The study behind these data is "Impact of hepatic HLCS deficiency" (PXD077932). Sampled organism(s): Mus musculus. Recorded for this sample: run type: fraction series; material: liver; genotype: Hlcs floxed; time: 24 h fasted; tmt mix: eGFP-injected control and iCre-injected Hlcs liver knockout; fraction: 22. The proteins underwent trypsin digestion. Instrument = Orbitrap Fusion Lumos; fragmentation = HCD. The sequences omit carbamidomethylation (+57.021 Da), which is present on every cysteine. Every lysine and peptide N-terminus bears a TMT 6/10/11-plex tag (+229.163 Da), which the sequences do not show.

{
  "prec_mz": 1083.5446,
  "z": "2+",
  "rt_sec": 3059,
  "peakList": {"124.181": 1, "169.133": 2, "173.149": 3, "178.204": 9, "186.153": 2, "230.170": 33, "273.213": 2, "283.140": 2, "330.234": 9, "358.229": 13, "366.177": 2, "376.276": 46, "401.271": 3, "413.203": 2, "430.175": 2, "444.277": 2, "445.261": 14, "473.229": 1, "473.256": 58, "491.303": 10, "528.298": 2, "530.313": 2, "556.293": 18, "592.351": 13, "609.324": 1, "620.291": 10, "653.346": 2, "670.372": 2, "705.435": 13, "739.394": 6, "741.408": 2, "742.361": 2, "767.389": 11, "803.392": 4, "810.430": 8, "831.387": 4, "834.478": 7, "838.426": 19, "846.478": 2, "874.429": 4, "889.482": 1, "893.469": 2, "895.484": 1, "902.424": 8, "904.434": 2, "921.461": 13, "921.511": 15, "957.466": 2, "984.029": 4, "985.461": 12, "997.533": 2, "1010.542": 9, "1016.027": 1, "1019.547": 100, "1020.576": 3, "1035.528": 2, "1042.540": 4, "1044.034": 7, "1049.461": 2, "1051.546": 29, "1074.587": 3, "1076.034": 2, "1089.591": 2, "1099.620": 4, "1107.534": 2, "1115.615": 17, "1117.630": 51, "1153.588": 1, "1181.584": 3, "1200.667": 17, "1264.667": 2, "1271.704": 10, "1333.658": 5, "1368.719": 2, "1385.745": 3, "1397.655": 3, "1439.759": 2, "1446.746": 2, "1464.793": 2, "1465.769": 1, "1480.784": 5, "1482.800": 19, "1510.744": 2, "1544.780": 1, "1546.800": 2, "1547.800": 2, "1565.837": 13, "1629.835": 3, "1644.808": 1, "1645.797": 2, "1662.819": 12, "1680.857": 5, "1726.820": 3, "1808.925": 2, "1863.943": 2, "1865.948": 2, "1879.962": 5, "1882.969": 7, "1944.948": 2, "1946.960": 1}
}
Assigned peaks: 230.170 (cleaved tag); 283.140 (internal PNA); 330.234 (a1+); 358.229 (b1+); 376.276 (y1+); 413.203 (internal PVSE); 430.175 (internal M(+15.99)PNA); 445.261 (a2+); 473.256 (b2+); 491.303 (y2+); 556.293 (b3-CH4SO+); 592.351 (y3+); 620.291 (b3+); 653.346 (b4-CH4SO+); 705.435 (y4+); 767.389 (b5-CH4SO+); 803.392 (a5+); 831.387 (b5+); 834.478 (y5+); 838.426 (b6-CH4SO+); 874.429 (a6+); 902.424 (b6+); 921.511 (y6+); 985.461 (b7-CH4SO+); 1020.576 (y7+); 1049.461 (b7+); 1051.546 (prec-CH4SO++); 1099.620 (y8-H2O+); 1117.630 (y8+); 1181.584 (b9-CH4SO+); 1200.667 (y9-CH4SO+); 1264.667 (y9+); 1271.704 (y10-CH4SO+); 1385.745 (y11-CH4SO+); 1397.655 (b11-CH4SO+); 1482.800 (y12-CH4SO+); 1510.744 (b12-CH4SO+); 1546.800 (y12+); 1547.800 (y12+ isotope); 1629.835 (y13-CH4SO+); 1726.820 (b14-CH4SO+)
Candidates:
1. QDM(+15.99)PNAM(+15.99)PVSELTDK 0.99
Elemental formula: C85[13C]8H154N20[15N]2O32S2; Monoisotopic mass: 2165.0750 Da; Precursor error: -0.2 ppm; Organism: Mus musculus